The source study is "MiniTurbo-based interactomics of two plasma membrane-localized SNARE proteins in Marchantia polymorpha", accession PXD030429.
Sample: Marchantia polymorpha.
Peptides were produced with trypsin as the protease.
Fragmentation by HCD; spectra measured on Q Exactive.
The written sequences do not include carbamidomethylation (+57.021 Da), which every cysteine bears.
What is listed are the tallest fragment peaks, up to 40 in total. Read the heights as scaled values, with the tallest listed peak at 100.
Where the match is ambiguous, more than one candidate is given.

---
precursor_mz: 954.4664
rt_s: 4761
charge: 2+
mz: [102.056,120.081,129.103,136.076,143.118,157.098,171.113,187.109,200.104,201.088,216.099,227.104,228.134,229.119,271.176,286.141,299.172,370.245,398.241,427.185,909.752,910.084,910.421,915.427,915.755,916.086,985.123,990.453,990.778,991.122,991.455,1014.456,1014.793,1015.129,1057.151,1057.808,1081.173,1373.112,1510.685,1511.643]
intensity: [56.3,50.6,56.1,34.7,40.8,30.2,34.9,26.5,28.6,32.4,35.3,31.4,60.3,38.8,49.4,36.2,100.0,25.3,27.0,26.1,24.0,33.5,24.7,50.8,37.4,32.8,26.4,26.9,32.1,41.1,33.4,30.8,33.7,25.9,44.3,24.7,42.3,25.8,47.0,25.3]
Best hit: VGAAVSEDNEVDLEAYVK - low
Interpreted peaks: {"102.06": "immonium E", "129.10": "a2", "136.08": "immonium Y", "157.10": "b2", "200.10": "int. GAA", "228.13": "b3", "271.18": "a4", "299.17": "b4", "370.25": "a5", "398.24": "b5", "1510.69": "y13"}